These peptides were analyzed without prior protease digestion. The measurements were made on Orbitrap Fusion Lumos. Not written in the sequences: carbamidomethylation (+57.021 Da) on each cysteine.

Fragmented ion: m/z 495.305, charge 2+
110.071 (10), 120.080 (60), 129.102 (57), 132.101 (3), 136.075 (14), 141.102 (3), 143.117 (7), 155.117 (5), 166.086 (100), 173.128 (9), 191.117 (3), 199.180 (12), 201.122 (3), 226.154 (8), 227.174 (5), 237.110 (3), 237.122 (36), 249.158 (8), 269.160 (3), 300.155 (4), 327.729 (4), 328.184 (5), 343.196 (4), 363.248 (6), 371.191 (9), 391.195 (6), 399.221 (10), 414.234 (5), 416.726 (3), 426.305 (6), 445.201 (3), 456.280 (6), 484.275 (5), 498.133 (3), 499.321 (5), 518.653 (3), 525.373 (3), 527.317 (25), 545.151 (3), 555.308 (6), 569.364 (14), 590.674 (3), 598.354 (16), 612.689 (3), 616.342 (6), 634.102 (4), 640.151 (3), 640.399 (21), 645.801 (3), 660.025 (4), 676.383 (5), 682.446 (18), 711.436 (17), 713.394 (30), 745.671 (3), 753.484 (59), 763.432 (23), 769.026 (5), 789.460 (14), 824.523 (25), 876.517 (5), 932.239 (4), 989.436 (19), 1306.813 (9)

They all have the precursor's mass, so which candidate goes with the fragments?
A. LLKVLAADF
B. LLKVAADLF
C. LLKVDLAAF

The answer is C, LLKVDLAAF. Looking at matched b and y ions, we get 5 for A, 7 for B and 9 for C.

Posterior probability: 99%
Peak annotations: y1 166.086, y2 237.122, y7 763.432, y8 876.517, b2 227.174, b5 569.364, b6 682.446, b7 753.484, b8 824.523, a2 199.180, internal DLA 300.155, internal VDL 328.184, internal KVD 343.196, internal DLAA 371.191, internal VDLA 399.221, internal LKVD 456.280, Imm-F 120.080